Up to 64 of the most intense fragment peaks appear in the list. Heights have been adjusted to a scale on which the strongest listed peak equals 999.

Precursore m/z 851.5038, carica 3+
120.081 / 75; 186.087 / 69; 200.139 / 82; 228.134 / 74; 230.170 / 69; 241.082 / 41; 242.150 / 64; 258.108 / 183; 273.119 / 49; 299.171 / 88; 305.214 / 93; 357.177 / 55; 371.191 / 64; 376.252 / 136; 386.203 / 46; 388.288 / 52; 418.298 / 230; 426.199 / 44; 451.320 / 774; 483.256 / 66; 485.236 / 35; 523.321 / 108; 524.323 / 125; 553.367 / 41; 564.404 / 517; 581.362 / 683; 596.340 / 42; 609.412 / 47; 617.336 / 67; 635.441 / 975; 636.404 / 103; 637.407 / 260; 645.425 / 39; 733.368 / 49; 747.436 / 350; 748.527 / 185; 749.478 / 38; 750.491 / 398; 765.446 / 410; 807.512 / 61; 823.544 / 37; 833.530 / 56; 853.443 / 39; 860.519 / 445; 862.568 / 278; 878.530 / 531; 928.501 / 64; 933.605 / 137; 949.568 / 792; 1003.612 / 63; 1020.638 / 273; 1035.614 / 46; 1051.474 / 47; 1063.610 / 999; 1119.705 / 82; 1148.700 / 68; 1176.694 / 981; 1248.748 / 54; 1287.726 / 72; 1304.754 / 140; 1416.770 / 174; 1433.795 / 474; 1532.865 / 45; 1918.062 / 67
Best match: [TMTpro]-LYPSLANIQEVSANIAIK[TMTpro]
ID confidence: 0.99
Calculated monoisotopic mass: 2551.4871 Da | Mass error: +1.0 ppm | Intensity explained: 85% | Cleavages seen: 16 of 17 | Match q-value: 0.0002 | Protein match: Malic enzyme (Me2, A0A0G2K502) | Species: Rattus norvegicus | Residues the ladder does not order: P3-S4
Assignments:
ion	m/z
internal AN	186.09
internal NI-28	200.14
internal NI	228.13
internal IQ	242.15
internal QE	258.11
internal SAN	273.12
internal LAN	299.17
intact tag	305.21
internal QEV	357.18
internal IQE	371.19
internal SLAN	386.20
b1	418.30
y1	451.32
internal PSLAN	483.26
internal NIQE	485.24
a2	553.37
y2	564.40
b2	581.36
internal PSLANI	596.34
y3	635.44
b4-18	747.44
y4	748.53
b4	765.45
b5-18	860.52
y5	862.57
b5	878.53
y6	933.61
b6	949.57
y7-17	1003.61
y7	1020.64
a7	1035.61
b7	1063.61
y8	1119.71
a8	1148.70
b8	1176.69
y9	1248.75
b9-17	1287.73
b9	1304.75
b10-17	1416.77
b10	1433.80
b11	1532.87
b15	1918.06

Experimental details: The biological source of the sample is Rattus norvegicus. Sample details: material: hippocampus; time: young adult (8 weeks old at start); tmt mix: ethanol gavage and water gavage rats; fraction: 16. Proteins were proteolysed with trypsin. The experiment used Q Exactive HF as its mass spectrometer.